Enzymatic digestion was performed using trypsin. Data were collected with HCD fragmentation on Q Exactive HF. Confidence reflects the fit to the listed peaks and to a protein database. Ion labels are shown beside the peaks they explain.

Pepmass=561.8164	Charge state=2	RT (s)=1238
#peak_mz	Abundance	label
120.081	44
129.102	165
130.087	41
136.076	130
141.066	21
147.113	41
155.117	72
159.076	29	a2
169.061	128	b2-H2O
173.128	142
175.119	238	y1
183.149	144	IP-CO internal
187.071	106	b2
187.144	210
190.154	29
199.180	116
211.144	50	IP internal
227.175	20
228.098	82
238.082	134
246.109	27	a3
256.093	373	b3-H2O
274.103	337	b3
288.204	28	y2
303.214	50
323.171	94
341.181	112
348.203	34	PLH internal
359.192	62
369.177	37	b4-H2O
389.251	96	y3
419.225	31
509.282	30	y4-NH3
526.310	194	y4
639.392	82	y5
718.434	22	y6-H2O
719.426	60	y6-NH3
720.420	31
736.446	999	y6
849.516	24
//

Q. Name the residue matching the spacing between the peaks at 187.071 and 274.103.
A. A gap of 87.032 fits serine (S), residue mass 87.032.

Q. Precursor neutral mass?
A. Taking the proton mass 1.00728 off the m/z and then multiplying by 2 gives 1121.618 Da.

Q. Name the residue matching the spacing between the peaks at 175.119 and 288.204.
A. Subtraction gives 113.085, which matches the residue mass of leucine or isoleucine (L/I) (113.084).

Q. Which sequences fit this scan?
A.
* EGSIPLHTLR | 0.99

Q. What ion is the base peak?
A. Ion: y6. m/z: 736.446. Corresponds to the last 6 residues (PLHTLR), charge 1+.